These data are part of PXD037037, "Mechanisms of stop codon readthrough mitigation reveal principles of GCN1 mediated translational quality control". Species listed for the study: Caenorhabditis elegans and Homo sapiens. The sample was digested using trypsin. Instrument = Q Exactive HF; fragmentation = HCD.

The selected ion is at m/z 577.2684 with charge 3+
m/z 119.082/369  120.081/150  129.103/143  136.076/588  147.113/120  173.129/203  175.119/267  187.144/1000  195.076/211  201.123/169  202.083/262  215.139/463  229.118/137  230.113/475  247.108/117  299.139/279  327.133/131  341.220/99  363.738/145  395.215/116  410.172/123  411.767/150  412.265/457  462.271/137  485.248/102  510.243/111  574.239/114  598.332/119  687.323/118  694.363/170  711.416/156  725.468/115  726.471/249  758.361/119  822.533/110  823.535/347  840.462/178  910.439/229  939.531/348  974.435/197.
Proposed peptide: TQYYTVSEALDM(+15.99)HR [90%]
Modifications: oxidation on M12
Elemental formula: C74H112N20O26S
Mass error: +3.3 ppm
Matched intensity: 28%
Bond coverage: 6 of 13
Protein: 39S ribosomal protein L1, mitochondrial (mrpl-1, Q7KPW7)
Location: 109-122
Organism: Caenorhabditis elegans
Residues the ladder does not order: T1-Q2, Y3-V6, S7-E8, D11-H13
Fragment ions:
immonium Y 136.076
y1 175.119
b2 230.113
y3-CH4SO 395.215
y4-CH4SO 510.243
y4 574.239
y5 687.323
y6-CH4SO 694.363
y6 758.361
y8-CH4SO 910.439
y8 974.435